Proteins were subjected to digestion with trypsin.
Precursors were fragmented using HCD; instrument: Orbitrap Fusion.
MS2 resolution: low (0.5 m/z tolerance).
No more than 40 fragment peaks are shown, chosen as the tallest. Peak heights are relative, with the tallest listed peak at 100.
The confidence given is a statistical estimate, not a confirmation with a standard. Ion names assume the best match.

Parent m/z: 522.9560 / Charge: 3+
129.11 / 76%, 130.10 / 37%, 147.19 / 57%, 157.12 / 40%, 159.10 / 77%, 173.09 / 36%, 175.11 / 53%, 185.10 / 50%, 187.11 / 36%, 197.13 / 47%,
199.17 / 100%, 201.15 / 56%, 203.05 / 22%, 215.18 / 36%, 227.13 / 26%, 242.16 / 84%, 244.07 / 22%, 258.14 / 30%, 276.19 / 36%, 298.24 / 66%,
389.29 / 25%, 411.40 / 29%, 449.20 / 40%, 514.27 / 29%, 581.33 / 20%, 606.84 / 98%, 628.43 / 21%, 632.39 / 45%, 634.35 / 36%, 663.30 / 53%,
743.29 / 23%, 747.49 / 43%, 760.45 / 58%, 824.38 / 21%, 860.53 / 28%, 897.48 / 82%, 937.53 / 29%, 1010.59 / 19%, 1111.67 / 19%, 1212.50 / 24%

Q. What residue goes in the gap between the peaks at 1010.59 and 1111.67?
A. A difference of 101.08 is observed; it matches threonine (T), residue mass 101.05.

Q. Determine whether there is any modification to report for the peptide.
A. The answer is no.

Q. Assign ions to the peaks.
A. y(1) 147.19; y(2) 276.19; y(3) 389.29; y(5) 632.39; y(6) 760.45; y(7) 897.48; y(7)++ 449.20; y(8) 1010.59; y(9) 1111.67; y(10)++ 606.84; y(11)++ 663.30; b(2) 129.11; b(3) 242.16; immonium W 159.10

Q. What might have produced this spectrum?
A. GALITTLHQGWLEK
How sure: very strong, 99%

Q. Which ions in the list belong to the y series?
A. y1, y2, y3, y5, y6, y7, y8, y9, y10 and y11.

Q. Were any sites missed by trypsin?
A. No missed sites.